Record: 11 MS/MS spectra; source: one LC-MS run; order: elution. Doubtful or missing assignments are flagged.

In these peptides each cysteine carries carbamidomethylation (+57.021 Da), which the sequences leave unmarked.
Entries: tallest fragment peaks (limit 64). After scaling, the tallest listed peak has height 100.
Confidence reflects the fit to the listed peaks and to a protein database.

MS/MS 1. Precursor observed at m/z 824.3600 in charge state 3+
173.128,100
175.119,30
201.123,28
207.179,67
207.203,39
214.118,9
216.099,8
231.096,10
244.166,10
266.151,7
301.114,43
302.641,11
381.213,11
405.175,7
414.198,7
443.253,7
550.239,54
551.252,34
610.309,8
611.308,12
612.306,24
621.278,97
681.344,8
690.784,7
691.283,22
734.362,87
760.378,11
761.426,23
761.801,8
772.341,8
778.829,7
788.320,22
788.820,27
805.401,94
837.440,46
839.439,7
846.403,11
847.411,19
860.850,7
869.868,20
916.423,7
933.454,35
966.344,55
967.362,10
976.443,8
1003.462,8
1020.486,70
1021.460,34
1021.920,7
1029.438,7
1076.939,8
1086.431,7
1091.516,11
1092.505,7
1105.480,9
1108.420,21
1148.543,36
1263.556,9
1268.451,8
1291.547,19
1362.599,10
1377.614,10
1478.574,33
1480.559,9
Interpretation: N[+0.9840]GQIHYDHQNDGASQALASCQR, probability 90%; NGQ[+0.9840]IHYDHQNDGASQALASCQR, probability 5%
Molecular formula: C99H151N35O38S; Error: -4.0 ppm; Measured neutral mass: 2470.058 Da
Assigned peaks under the best match: 621.28 (y5), 805.40 (y7), 734.36 (y6), 1020.49 (y9), 550.24 (y4), 301.11 (b3), 1148.54 (y11), 933.45 (y8), 551.25 (b5), 175.12 (y1), 1091.52 (y10), 1377.61 (y13), 1263.56 (y12), 1003.46 (y9-NH3), 216.10 (int SQ), 860.85 (b16-NH3++), 1029.44 (y18++), 916.42 (y8-NH3), 690.78 (b12++), 414.20 (b4)

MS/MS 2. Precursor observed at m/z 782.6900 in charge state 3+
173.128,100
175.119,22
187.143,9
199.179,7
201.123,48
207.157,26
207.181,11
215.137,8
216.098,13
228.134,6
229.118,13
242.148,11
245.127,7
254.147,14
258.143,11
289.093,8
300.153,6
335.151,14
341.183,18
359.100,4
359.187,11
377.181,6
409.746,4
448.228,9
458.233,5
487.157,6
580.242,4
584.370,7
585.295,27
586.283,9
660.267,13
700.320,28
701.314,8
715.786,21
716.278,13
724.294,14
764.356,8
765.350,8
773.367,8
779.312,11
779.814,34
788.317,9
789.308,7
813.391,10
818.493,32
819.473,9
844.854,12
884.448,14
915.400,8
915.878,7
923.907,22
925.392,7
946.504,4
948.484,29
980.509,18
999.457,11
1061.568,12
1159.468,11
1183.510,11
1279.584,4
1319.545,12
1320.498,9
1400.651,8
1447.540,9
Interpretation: [+42.0106]-EKSLGTIQQCCDAIDHLCR, probability 98%
Molecular formula: C94H156N30O34S3; Error: -3.4 ppm; Measured neutral mass: 2345.048 Da
Assigned peaks: 779.81 (y12-NH3++), 700.32 (y5), 585.30 (y4), 923.91 (y15++), 175.12 (y1), 715.79 (y11-NH3++), 335.15 (y2), 724.29 (y11++), 884.45 (y7), 660.27 (y10++), 1319.55 (y10), 844.85 (y13++), 258.14 (int SLG), 999.46 (y8), 359.19 (a3), 779.31 (y12-H2O++), 813.39 (y6), 448.23 (y3), 788.32 (y12++), 915.40 (y15-NH3++), 300.15 (b2), 580.24 (y9++)

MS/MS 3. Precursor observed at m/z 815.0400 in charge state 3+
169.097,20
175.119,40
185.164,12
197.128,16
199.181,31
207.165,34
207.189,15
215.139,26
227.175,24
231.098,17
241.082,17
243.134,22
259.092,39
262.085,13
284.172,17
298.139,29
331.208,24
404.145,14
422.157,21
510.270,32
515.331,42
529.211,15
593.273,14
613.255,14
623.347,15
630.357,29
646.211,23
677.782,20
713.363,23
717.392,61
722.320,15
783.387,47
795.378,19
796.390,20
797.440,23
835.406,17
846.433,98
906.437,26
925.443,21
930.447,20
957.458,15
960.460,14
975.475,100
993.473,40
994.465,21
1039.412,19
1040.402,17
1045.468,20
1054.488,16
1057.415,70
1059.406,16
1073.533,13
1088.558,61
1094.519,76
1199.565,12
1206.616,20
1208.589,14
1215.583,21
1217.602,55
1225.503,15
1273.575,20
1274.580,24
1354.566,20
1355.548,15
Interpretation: TCCSHPLSNPAELEESDALGVR at M+1, probability 90%
Molecular formula: C99H160N30O38S2; Measured neutral mass: 2442.098 Da (M+1 peak)
Assigned peaks: 975.48 (y9), 846.43 (y8), 1057.42 (b9), 1088.56 (y10), 717.39 (y7), 1217.60 (y11), 515.33 (y5), 175.12 (y1), 259.09 (int EE), 298.14 (int PAE), 630.36 (y6), 215.14 (int EL-CO), 331.21 (y3), 646.21 (b5), 243.13 (int EL), 1354.57 (b12), 169.10 (int PA), 677.78 (b12++), 1039.41 (b9-H2O), 231.10 (int EE-CO), 241.08 (int EE-H2O), 1040.40 (b9-NH3), 529.21 (b9++), 1225.50 (b11), 957.46 (y9-H2O), 613.26 (b11++), 262.09 (b2)

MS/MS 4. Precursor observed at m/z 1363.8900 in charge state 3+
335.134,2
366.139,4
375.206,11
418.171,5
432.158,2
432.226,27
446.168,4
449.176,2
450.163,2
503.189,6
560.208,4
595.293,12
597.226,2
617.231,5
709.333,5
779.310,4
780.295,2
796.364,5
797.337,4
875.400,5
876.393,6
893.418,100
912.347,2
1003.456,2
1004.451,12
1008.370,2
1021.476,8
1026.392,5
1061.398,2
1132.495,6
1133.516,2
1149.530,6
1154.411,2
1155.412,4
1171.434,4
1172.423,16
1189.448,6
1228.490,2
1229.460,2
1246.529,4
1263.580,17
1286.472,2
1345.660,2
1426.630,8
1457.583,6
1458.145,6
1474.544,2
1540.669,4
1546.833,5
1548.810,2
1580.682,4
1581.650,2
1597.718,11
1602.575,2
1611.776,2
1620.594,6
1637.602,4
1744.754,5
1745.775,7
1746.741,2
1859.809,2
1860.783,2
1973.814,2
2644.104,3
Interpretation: QGGGYGGGYDNYGGGNYGSGNYNDFGNYNQQPSNYGPMK at M+1, probability 80%; QGGGYGGGYDNYGGGNYGSGN[+0.9840]YNDFGNYNQQPSNYGPMK, probability 5%
Measured neutral mass: 4088.648 Da (M+1 peak)
Assigned peaks under the best match: 893.42 (y8), 432.23 (y4), 1263.58 (y11), 1172.42 (b12-NH3), 1004.45 (y9-NH3), 595.29 (y5), 1597.72 (y14), 375.21 (y3), 1021.48 (y9), 1426.63 (y12), 503.19 (b6-NH3), 876.39 (y8-NH3), 1149.53 (y10), 1132.50 (y10-NH3), 1620.59 (b17-NH3), 1189.45 (b12), 796.36 (y7), 709.33 (y6), 875.40 (y8-H2O), 1744.75 (y15), 617.23 (b8-NH3), 1026.39 (b11), 1637.60 (b17), 1540.67 (y13), 1246.53 (y11-NH3), 446.17 (b5-NH3), 560.21 (b7-NH3), 779.31 (b9-H2O), 1580.68 (y14-NH3), 1171.43 (b12-H2O), 1008.37 (b11-H2O), 1973.81 (y17), 912.35 (b10), 1229.46 (b13-NH3), 1003.46 (y9-H2O), 1286.47 (b14-NH3), 450.16 (int GYDN), 1474.54 (b16), 335.13 (int NYG), 780.30 (b9-NH3), 449.18 (int GNYN), 1859.81 (y16)

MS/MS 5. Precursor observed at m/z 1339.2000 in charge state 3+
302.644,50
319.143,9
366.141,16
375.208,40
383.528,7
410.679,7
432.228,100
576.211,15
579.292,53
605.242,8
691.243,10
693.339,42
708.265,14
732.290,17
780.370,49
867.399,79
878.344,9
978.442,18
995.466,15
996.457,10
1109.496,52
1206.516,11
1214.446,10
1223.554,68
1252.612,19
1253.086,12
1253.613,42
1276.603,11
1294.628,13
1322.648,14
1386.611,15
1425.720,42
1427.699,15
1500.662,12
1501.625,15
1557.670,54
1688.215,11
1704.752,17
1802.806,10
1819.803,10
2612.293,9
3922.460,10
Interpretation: GGSGDGYNGFGNDGSNFGGGGSYNDFGNYNNQSSNFGPMK at M+1, probability 25%; GGSGDGYNGFGNDGSNFGGGGSYN[+0.9840]DFGNYNNQSSNFGPMK, probability 25%; GGSGDGYNGFGNDGSN[+0.9840]FGGGGSYNDFGNYNNQSSNFGPMK, probability 15%; GGSGDGYNGFGN[+0.9840]DGSNFGGGGSYNDFGNYNNQSSNFGPMK, probability 15%
Measured neutral mass: 4014.578 Da (M+1 peak)
Assigned peaks under the best match: 432.23 (y4), 867.40 (y8), 1223.55 (y11), 1557.67 (y14), 579.29 (y5), 1109.50 (y10), 780.37 (y7), 693.34 (y6), 375.21 (y3), 978.44 (y9-NH3), 1704.75 (y15), 995.47 (y9), 576.21 (b7-H2O), 1386.61 (y12), 708.27 (b8), 1500.66 (y13), 1206.52 (y23++), 691.24 (b8-NH3), 1819.80 (y16), 319.14 (int NGF)

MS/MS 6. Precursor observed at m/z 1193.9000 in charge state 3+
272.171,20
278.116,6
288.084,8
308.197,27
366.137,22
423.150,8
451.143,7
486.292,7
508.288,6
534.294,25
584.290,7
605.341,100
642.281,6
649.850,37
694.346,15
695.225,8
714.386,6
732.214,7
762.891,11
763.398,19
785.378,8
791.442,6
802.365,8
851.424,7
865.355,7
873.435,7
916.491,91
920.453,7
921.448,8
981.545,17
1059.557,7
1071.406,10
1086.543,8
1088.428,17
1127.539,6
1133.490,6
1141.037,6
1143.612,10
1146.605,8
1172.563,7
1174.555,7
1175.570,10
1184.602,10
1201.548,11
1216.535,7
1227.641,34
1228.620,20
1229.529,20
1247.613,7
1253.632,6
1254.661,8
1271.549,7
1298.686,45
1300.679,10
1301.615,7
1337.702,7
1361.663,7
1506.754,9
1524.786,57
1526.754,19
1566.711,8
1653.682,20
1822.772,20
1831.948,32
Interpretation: GDDYFNYNVQQTSTNPPLPEPGYFTKPPIAAH at M+1, probability 55%; GDDYFNYNVQQTSTN[+0.9840]PPLPEPGYFTKPPIAAH, probability 20%; GDDYFNYNVQ[+0.9840]QTSTNPPLPEPGYFTKPPIAAH, probability 5%; GDDYFNYNVQQ[+0.9840]TSTNPPLPEPGYFTKPPIAAH, probability 5%
Measured neutral mass: 3578.678 Da (M+1 peak)
Assigned peaks under the best match: 605.34 (y6), 916.49 (y17++), 1524.79 (y14), 1298.69 (y12), 649.85 (y12++), 1831.95 (y17), 308.20 (int PPL), 534.29 (int PPLPE), 763.40 (y14++ iso1), 1088.43 (b9), 981.55 (y9), 762.89 (y14++), 1071.41 (b9-NH3), 1184.60 (y11-NH3), 1506.75 (y14-H2O), 695.23 (b6-NH3), 288.08 (b3), 423.15 (a4), 451.14 (b4), 1174.56 (y31+++), 508.29 (y5)

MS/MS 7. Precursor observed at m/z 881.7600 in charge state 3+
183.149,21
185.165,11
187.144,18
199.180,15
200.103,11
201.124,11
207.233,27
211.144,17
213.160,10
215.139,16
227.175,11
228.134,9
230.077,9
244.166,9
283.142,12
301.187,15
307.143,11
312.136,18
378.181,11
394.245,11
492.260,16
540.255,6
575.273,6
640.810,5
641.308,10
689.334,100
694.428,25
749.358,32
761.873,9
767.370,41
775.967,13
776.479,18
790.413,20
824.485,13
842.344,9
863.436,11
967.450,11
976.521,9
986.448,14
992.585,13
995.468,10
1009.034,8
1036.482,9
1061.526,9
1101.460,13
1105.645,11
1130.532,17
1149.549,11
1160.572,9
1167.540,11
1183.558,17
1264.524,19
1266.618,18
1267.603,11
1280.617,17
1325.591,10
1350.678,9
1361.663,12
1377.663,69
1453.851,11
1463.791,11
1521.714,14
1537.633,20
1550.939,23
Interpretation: TVQHDSVPMTAVPPFMDGLQPGYR, probability 90%
Molecular formula: C117H179N31O35S2; Error: -1.5 ppm; Measured neutral mass: 2642.258 Da
Assigned peaks: 689.33 (y12++), 1377.66 (y12), 767.37 (b7), 749.36 (b7-H2O), 790.41 (y7), 1266.62 (b12), 1183.56 (y10), 1280.62 (y11), 492.26 (y4), 301.19 (a3), 283.14 (int QPG), 201.12 (b2), 1149.55 (b11-H2O), 1167.54 (b11), 378.18 (y3-NH3), 995.47 (b9), 1036.48 (y9), 228.13 (int VQ), 540.26 (b10-NH3++), 575.27 (b11-H2O++), 640.81 (y11++)

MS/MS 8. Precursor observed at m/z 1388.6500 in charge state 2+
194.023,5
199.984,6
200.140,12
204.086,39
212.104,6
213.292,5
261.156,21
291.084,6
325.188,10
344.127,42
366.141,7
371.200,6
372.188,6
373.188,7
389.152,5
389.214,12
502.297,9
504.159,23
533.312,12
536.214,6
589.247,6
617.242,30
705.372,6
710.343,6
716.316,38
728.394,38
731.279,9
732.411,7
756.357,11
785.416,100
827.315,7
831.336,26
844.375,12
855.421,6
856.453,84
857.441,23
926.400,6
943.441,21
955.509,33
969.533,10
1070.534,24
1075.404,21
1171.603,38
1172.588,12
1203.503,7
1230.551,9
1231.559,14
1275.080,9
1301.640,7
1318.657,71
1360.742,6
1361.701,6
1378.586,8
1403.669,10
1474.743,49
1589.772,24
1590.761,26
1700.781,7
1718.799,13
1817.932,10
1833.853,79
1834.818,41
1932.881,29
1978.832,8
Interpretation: NLPMDCLVDEDGVFTDVAGPELQNK, probability 99%
Molecular formula: C118H186N30O43S2; Error: +4.4 ppm; Measured neutral mass: 2775.285 Da
Assigned peaks: 785.42 (y7), 856.45 (y8), 1833.85 (y17), 1318.66 (y12), 1474.74 (y14), 344.13 (int PMD), 716.32 (int PMDCLV), 1171.60 (y11), 728.39 (y6), 955.51 (y9), 617.24 (int PMDCL), 1932.88 (y18), 1070.53 (y10), 1589.77 (y15), 504.16 (int PMDC), 261.16 (y2), 943.44 (b8), 1718.80 (y16), 200.14 (a2), 844.38 (b7), 389.21 (y3), 325.19 (b3), 1275.08 (y23++), 502.30 (y4), 731.28 (b6), 373.19 (int CLV), 1700.78 (y16-H2O), 1301.64 (y12-NH3), 926.40 (b8-NH3), 372.19 (y3-NH3), 389.15 (int DCL)

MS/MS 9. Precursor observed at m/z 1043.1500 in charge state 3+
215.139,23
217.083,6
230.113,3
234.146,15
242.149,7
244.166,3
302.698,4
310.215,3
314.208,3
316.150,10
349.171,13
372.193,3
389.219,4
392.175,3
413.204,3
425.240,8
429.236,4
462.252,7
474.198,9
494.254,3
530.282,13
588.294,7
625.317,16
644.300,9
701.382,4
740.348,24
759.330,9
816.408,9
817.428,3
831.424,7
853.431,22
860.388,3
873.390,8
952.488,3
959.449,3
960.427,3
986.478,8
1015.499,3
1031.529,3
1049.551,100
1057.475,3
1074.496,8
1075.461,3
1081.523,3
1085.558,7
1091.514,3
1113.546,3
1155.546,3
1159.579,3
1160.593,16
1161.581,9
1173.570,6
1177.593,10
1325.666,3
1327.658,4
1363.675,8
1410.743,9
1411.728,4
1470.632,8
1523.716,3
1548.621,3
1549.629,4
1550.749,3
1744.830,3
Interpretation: TIVDTPGFGDAVDNSNCWQPVIDYIDSK at M+1, probability 70%; TIVDTPGFGDAVDN[+0.9840]SNCWQPVIDYIDSK, probability 10%; TIVDTPGFGDAVDNSN[+0.9840]CWQPVIDYIDSK, probability 10%
Measured neutral mass: 3126.428 Da (M+1 peak)
Assigned peaks under the best match: 1049.55 (y9), 740.35 (y6), 215.14 (b2), 853.43 (y7), 1160.59 (y10-NH3), 625.32 (y5), 234.15 (y2), 530.28 (b5), 349.17 (y3), 1177.59 (y10), 316.15 (int VDT), 474.20 (int PGFGD), 1363.68 (y11), 1074.50 (b11), 425.24 (int PVID), 462.25 (y4), 831.42 (b8), 1173.57 (b12), 217.08 (int DT), 701.38 (int PVIDYI), 429.24 (b4), 1523.72 (y12), 314.21 (b3), 1155.55 (b12-H2O), 1159.58 (y10-H2O), 1031.53 (y9-H2O), 413.20 (int VDTP), 310.22 (int PVI), 952.49 (y8)

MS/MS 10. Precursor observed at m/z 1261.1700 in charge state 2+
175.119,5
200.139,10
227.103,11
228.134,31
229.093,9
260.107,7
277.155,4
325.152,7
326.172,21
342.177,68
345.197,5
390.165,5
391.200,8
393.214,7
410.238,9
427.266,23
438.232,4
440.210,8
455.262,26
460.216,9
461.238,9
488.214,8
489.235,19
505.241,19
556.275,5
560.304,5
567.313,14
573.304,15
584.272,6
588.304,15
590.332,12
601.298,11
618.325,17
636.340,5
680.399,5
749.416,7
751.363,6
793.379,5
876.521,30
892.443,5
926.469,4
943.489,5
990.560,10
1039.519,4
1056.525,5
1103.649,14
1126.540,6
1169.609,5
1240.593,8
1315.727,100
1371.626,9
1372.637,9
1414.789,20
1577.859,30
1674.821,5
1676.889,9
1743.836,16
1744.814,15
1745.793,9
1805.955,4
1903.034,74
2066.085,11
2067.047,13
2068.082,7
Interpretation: LNNIYPEVYVPDLNPVISGYIK at M+1, probability 90%
Molecular formula: C119H182N26O34; Measured neutral mass: 2520.325 Da (M+1 peak)
Assigned peaks: 1315.73 (y12), 1903.03 (y17), 342.18 (b3), 228.13 (b2), 876.52 (y8), 1577.86 (y14), 455.26 (b4), 427.27 (a4), 326.17 (int PEV), 1414.79 (y13), 489.24 (int YPEV), 505.24 (int NNIY), 618.33 (b5), 588.30 (int PEVYV), 567.31 (y5), 1103.65 (y10), 590.33 (a5), 227.10 (int PE), 2066.09 (y18), 601.30 (b5-NH3), 200.14 (a2), 990.56 (y9), 229.09 (int NN), 391.20 (int NIY), 325.15 (b3-NH3), 636.34 (int PDLNPV), 390.17 (int YPE), 680.40 (y6), 943.49 (b8), 438.23 (b4-NH3), 926.47 (b8-NH3), 277.16 (int IY), 1805.96 (y16)

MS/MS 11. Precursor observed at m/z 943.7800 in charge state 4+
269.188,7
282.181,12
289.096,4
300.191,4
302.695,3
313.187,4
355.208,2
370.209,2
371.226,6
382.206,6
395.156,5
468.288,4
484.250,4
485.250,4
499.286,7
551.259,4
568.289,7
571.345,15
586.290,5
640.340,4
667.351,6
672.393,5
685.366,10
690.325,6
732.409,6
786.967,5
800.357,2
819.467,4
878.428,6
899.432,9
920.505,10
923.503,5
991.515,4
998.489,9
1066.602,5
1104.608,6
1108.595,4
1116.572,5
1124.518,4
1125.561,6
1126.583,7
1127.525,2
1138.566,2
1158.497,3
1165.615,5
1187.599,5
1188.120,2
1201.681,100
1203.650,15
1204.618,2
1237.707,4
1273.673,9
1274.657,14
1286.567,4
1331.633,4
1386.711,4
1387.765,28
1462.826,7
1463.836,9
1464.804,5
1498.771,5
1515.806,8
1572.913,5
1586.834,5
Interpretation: [+43.0058]-LVWAPREDPVLLQGIRVSIAQWPALTFTPLVDK, probability 90%
Molecular formula: C177H279N45O46; Error: +0.9 ppm; Measured neutral mass: 3771.091 Da
Assigned peaks: 1201.68 (y11), 1387.77 (y12), 571.35 (y5), 282.18 (int PAL), 685.37 (y12-H2O++), 920.51 (y8), 1515.81 (y13), 371.23 (int VSIA), 1104.61 (y10), 1498.77 (y13-NH3), 672.39 (y6), 1586.83 (y14), 313.19 (int IAQ), 300.19 (int VSI), 819.47 (y7)

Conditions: Material from Homo sapiens was analysed. Recorded for this sample: strain: OVISE; material: cultured cells; genotype: ARID1A mutant with tet-inducible wild-type ARID1A; treatment: vehicle (DMSO); time: 96 h; medium: RPMI 1640 with 10% fetal calf serum. Fragmentation was done with HCD.